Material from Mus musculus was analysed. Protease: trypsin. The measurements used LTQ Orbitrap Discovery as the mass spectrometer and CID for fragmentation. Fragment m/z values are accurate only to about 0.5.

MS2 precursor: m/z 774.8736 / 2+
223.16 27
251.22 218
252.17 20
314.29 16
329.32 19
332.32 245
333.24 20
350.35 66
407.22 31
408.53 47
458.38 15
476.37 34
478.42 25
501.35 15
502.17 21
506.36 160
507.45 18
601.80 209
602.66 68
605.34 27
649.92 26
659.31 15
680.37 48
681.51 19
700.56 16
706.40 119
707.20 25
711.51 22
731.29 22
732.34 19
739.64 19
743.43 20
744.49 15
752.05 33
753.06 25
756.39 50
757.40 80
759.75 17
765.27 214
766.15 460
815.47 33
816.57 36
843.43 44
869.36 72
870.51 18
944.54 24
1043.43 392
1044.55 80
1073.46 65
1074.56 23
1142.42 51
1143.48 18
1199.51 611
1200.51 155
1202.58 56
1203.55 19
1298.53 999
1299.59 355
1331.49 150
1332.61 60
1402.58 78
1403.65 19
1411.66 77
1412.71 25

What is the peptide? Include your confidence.
HLVGVC(+71.04)YTEEEAK
Estimated confidence: 90%
Close rivals: nothing close

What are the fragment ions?
223.16 [a2]; 251.22 [b2]; 332.32 [b3-H2O]; 350.35 [b3]; 407.22 [b4]; 476.37 [y4]; 478.42 [a5]; 506.36 [b5]; 507.45 [b5 isotope]; 601.80 [b10++]; 605.34 [y5]; 649.92 [y11++]; 680.37 [b6]; 681.51 [b6 isotope]; 706.40 [y6]; 707.20 [y6 isotope]; 766.15 [precursor-H2O++]; 815.47 [a7]; 843.43 [b7]; 869.36 [y7]; 870.51 [y7 isotope]; 944.54 [b8]; 1043.43 [y8]; 1044.55 [y8 isotope]; 1073.46 [b9]; 1074.56 [b9 isotope]; 1142.42 [y9]; 1143.48 [y9 isotope]; 1199.51 [y10]; 1200.51 [y10 isotope]; 1202.58 [b10]; 1203.55 [b10 isotope]; 1298.53 [y11]; 1299.59 [y11 isotope]; 1331.49 [b11]; 1332.61 [b11 isotope]; 1402.58 [b12]; 1403.65 [b12 isotope]; 1411.66 [y12]; 1412.71 [y12 isotope]

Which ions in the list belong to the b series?
b2, b3, b4, b5, b6, b7, b8, b9, b10, b11 and b12.